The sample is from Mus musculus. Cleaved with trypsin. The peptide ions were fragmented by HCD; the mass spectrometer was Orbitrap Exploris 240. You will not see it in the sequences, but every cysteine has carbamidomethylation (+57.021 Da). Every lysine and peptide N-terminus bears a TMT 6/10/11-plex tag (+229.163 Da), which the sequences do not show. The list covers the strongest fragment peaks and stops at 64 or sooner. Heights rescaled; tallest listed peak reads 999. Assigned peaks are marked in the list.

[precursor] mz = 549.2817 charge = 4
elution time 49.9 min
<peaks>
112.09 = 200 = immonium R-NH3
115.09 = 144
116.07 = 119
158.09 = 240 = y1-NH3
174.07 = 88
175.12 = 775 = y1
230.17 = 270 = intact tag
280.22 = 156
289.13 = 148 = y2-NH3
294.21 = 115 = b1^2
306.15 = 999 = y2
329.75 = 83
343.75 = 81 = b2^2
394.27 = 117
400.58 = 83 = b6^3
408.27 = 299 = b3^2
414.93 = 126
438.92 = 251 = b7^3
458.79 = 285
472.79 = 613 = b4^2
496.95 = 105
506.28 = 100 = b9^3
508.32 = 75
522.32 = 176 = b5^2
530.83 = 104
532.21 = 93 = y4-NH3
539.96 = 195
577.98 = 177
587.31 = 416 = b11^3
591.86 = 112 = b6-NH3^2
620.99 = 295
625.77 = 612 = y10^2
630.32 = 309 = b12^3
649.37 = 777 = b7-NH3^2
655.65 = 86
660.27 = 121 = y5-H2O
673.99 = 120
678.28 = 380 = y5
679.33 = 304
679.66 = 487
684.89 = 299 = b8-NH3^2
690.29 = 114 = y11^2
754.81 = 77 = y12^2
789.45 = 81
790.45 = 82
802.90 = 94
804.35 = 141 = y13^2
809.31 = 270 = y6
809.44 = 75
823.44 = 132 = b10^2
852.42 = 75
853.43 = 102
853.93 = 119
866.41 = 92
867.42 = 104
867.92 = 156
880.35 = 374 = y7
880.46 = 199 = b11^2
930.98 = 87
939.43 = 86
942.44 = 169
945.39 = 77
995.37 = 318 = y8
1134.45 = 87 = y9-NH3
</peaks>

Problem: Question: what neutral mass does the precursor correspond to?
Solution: 2193.098 Da, where the mass equals 4 times (m/z − 1.00728).

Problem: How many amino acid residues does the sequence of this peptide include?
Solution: A total of 14 residues.

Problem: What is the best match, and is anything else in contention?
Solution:
* KVEEVRDAMENEMR 99%

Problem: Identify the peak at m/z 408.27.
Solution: m/z 408.27 is assigned as b3^2, that is, the first 3 residues (KVE), charge 2+.

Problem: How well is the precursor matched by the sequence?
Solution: Calculated m/z 549.2895 implies an error of -14.1 ppm.